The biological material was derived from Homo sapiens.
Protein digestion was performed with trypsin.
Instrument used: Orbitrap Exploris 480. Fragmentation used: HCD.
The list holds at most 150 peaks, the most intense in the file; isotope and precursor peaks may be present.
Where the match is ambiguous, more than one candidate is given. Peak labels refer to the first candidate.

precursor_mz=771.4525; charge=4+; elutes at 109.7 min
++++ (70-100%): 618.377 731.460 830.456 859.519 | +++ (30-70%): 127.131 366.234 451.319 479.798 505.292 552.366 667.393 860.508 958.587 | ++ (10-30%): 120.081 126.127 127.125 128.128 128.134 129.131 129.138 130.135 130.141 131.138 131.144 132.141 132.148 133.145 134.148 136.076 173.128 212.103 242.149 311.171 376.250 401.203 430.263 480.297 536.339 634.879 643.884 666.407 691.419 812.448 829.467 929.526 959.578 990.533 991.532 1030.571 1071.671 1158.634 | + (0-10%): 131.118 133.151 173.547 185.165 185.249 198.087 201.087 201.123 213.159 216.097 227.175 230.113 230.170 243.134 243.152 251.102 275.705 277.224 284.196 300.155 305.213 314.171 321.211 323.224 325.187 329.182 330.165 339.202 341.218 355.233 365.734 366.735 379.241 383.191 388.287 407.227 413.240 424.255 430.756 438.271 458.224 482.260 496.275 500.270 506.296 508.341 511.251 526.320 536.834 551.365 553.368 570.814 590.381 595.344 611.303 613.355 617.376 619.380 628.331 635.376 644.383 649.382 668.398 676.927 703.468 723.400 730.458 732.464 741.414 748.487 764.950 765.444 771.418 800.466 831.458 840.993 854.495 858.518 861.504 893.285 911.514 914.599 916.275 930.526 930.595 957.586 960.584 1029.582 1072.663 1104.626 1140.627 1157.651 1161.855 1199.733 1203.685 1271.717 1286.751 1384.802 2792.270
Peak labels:
451.319: y1 +K[+304.2071]
552.366: y2 +T
667.393: y3 +N[+0.9840]
830.456: y4 +Y
929.526: y5 +V
1030.571: y6 +T
1158.634: y7 +Q
1271.717: y8 +I
1384.802: y9 +L
376.250: b1 +[+304.2071]-A
505.292: b2 +E
618.377: b3 +L
731.460: b4 +L
859.519: b5 +Q
958.587: b6 +V
1071.671: b7 +L
1199.733: b8 +Q
1286.751: b9 +S
649.382: y3-H2O
812.448: y4-H2O
911.514: y5-H2O
1140.627: y7-H2O
570.814: y7-H2O++
590.381: a3
703.468: a4
930.595: a6
173.128: int. SL-CO
185.165: int. VL-CO
198.087: int. QS-H2O
201.087: int. EA
201.123: int. SL
212.103: int. QT-H2O
213.159: int. VL
216.097: int. QS
227.175: int. LL
230.113: int. QT
242.149: int. LQ
243.134: int. EL
284.196: int. AVL
300.155: int. EAV
311.171: int. LQS-H2O
314.171: int. LEA
329.182: int. LQS
330.165: int. SLE
341.218: int. LQV
355.233: int. LLQ
401.203: int. SLEA
413.240: int. LEAV
458.224: int. QSLE
136.076: immonium Y
305.213: tag ion
126.127: tag reporter
127.125: tag reporter
127.131: tag reporter
128.128: tag reporter
128.134: tag reporter
129.131: tag reporter
129.138: tag reporter
130.135: tag reporter
130.141: tag reporter
131.138: tag reporter
131.144: tag reporter
132.141: tag reporter
132.148: tag reporter
133.145: tag reporter
133.151: tag reporter
134.148: tag reporter
243.152: int. LQ M+1
506.296: b2 M+1
553.368: y2 M+1
619.380: b3 M+1
668.398: y3 M+1
732.464: b4 M+1
831.458: y4 M+1
930.526: y5 M+1
Likeliest peptide: [+304.2071]-AELLQVLQSLEAVLIQTVYN[+0.9840]TK[+304.2071]
Est. probability: 0.95
Runners-up: nothing close
Modified residues: a TMTpro tag on the N-terminus, deamidation on N20 and a TMTpro tag on K22
Formula: C128[13C]14H238N28[15N]4O42
Calculated mass: 3081.7822 Da
Explained intensity: 66%
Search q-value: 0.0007
Precursor neutral mass: 3081.781 Da